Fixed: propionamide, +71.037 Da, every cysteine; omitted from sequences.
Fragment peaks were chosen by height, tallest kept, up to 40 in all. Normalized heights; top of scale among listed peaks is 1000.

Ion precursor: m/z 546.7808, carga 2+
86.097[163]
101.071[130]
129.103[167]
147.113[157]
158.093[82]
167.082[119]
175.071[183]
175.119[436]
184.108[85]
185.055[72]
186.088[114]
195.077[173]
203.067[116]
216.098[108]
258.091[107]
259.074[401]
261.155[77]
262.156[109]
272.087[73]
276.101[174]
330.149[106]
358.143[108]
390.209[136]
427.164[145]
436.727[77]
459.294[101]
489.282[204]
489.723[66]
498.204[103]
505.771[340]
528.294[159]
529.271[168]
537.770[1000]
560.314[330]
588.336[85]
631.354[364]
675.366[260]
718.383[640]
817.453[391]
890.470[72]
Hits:
1) QM[+15.9949]VSAAVQSR (confidence 90%)
PTMs: oxidation on M2
Formula: C43H77N15O16S
Theoretical neutral mass: 1091.5393 Da
Bonds covered: 7 of 9
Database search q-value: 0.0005
Source protein: Sorting nexin-8 (SNX8, Q2KHV6)
Protein's organism: Bos taurus
Peak assignments: 101.071 is a1; 158.093 is y1-NH3; 175.119 is y1; 216.098 is internal-QS; 258.091 is b2-H2O; 259.074 is b2-NH3; 276.101 is b2; 358.143 is b3-NH3; 390.209 is y3; 489.282 is y4; 537.770 is precursor-H2O++; 560.314 is y5; 631.354 is y6; 718.383 is y7; 817.453 is y8

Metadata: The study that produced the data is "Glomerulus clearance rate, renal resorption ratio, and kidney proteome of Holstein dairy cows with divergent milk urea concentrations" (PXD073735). The sample was obtained from Bos taurus. The study asks why Holstein dairy cows with high milk urea concentrations have lower renal clearance of urea, uric acid and creatinine. It compares renal clearance and the kidney cortex and medulla proteome of 9 high-milk-urea cows with 9 low-milk-urea cows kept on the same diet. Sample details: strain: German Holstein; material: kidney cortex and medulla; medium: total mixed ration, 15% crude protein. Digest: trypsin. The data come from Q Exactive HF.